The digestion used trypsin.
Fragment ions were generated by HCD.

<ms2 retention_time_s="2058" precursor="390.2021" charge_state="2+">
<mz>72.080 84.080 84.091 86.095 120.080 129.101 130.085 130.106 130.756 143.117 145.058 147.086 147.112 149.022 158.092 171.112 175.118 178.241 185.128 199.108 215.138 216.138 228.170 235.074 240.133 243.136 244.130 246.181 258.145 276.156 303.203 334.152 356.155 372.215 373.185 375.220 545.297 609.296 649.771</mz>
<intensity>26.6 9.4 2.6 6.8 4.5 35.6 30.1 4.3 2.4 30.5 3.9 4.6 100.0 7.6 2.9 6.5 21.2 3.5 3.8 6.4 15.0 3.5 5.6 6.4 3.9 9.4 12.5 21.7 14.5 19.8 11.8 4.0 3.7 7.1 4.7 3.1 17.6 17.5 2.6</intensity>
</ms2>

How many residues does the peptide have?
It contains 7 residues.

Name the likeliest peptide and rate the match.
- AVSM(+15.99)VEK, high

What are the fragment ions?
Imm-V	72.080
Imm-K-NH3	84.080
y1-H2O	129.101
y1-NH3	130.085
y1-H2O 13C	130.106
a2	143.117
y1	147.112
b2	171.112
SM(+15.99) internal	235.074
b3-H2O	240.133
b3	258.145
y2	276.156
y3	375.220
y5	609.296